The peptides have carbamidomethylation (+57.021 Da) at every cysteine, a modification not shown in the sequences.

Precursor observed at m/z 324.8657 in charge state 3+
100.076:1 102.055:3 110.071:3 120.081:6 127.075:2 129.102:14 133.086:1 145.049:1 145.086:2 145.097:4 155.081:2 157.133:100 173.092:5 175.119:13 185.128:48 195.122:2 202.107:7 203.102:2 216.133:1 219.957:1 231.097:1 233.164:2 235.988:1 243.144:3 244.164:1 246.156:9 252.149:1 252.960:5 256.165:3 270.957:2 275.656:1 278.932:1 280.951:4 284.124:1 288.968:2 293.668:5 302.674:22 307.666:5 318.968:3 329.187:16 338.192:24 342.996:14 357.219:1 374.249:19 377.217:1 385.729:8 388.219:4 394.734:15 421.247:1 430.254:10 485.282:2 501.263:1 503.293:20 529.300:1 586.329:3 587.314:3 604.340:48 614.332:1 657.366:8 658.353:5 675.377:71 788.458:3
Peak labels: 175.119 = y1 | 246.156 = y2 | 374.249 = y3 | 503.293 = y4 | 252.149 = y4^2 | 604.340 = y5 | 302.674 = y5^2 | 675.377 = y6 | 338.192 = y6^2 | 788.458 = y7 | 394.734 = y7^2 | 430.254 = y8^2 | 185.128 = b2 | 485.282 = y4-H2O | 243.144 = y4-H2O^2 | 586.329 = y5-H2O | 587.314 = y5-NH3 | 293.668 = y5-H2O^2 | 657.366 = y6-H2O | 658.353 = y6-NH3 | 329.187 = y6-H2O^2 | 385.729 = y7-H2O^2 | 421.247 = y8-H2O^2 | 157.133 = a2 | 145.097 = internal-AT-CO | 155.081 = internal-AT-H2O | 173.092 = internal-AT | 203.102 = internal-TE-CO | 231.097 = internal-TE | 256.165 = internal-ALA | 102.055 = immonium E
Proposed peptide: LALATEKAR (prob. 0.99)
Modified residues: none; Molecular formula: C42H77N13O13; Precursor error: -1.1 ppm; Share of listed intensity explained: 83%; Bonds covered: 8 of 8; Protein's organism: Homo sapiens

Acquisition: The sample analysed here came from Homo sapiens. Experimental condition: material: ejaculated spermatozoa. The peptides come from proteins digested with trypsin. Fragmentation: HCD.